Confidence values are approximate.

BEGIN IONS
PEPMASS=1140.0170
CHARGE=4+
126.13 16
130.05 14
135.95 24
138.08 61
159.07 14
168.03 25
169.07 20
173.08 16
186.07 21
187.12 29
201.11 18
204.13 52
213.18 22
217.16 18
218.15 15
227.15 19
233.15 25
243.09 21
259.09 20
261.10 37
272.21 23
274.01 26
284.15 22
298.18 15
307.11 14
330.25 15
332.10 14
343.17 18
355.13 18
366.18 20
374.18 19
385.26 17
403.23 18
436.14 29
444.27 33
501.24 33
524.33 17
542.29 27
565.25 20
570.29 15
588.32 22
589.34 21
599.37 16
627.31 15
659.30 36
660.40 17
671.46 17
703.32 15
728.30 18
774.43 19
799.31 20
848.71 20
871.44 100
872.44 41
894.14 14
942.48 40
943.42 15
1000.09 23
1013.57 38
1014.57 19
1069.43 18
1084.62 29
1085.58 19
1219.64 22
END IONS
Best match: none found
Measured neutral mass: 4556.039 Da

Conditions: Material from Mus musculus was analysed. Instrument: Orbitrap Fusion Lumos. Low-resolution MS/MS; allow 0.5 m/z on fragment masses.